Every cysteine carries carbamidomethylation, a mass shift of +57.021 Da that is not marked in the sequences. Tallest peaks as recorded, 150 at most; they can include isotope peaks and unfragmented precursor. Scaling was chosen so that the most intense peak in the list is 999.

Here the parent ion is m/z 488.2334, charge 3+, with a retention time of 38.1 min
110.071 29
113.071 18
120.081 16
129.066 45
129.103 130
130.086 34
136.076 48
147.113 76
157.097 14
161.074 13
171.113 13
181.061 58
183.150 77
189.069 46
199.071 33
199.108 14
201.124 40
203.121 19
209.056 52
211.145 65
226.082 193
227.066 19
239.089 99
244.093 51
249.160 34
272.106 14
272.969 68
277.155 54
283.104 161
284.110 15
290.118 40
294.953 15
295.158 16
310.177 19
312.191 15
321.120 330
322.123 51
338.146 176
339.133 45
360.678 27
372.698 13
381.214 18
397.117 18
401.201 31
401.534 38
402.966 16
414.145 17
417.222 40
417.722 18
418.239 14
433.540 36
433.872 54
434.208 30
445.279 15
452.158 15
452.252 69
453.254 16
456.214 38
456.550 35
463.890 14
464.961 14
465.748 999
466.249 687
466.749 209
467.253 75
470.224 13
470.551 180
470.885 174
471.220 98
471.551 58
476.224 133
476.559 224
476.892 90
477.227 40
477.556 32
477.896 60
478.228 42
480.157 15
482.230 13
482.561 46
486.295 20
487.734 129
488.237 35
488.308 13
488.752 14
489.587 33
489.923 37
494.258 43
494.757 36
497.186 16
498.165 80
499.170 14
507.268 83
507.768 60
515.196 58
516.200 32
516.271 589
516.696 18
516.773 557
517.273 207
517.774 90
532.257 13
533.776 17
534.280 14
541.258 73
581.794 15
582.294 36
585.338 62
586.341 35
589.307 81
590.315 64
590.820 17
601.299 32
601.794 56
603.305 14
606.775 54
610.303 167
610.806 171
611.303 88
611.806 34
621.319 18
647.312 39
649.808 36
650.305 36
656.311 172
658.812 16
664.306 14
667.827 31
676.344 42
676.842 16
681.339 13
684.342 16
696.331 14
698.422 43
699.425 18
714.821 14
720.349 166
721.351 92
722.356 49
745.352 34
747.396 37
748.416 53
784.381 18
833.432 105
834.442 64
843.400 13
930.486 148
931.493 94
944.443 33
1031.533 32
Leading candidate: ENGMTPLMHAAYK
Chance of being right: 99%
Modifications: none
Monoisotopic mass: 1461.6745 Da
Precursor error: +2.7 ppm
Protein: Ankyrin repeat and MYND domain-containing protein 2 (ANKMY2, Q8IV38)
Position in protein: 44-56
Organism: Homo sapiens
Observed mass: 1461.678 Da
Residues the ladder does not order: E1-N2
Explained peaks: y1 147.113 | y2 310.177 | y3 381.214 | y4 452.252 | y5 589.307 | y5^2 295.158 | y6 720.349 | y6^2 360.678 | y7 833.432 | y7^2 417.222 | y8 930.486 | y8^2 465.748 | y9 1031.533 | y9^2 516.271 | y10^2 581.794 | y11^2 610.303 | b2 244.093 | y1-18 129.103 | y1-17 130.086 | y9-18^2 507.268 | y11-18^2 601.299 | y11-17^2 601.794 | y12-17^2 658.812 | b2-18 226.082 | b2-17 227.066 | b3-18 283.104 | b4-18 414.145 | b5-18 515.196 | parent-18^3 482.230 | parent-17^3 482.561 | internal GM-28 161.074 | internal TP-28 171.113 | internal PL-28 183.150 | internal GM 189.069 | internal TP 199.108 | internal PL 211.145 | internal GMT-18 272.106 | internal GMT 290.118 | internal TPL 312.191 | internal PLMHAA 621.319 | immonium H 110.071 | immonium Y 136.076 | b3-18 M+1 284.110 | y7^2 M+1 417.722 | y4 M+1 453.254 | y8^2 M+1 466.249 | y8^2 M+2 466.749 | y8^2 M+3 467.253 | y9-18^2 M+1 507.768 | b5-18 M+1 516.200 | y9^2 M+1 516.773 | y9^2 M+2 517.273 | y9^2 M+3 517.774 | y5 M+1 590.315 | y11^2 M+1 610.806 | y11^2 M+2 611.303 | y11^2 M+3 611.806 | y6 M+1 721.351 | y6 M+2 722.356 | y7 M+1 834.442 | y8 M+1 931.493

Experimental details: Species: Homo sapiens. MS/MS fragmentation: HCD.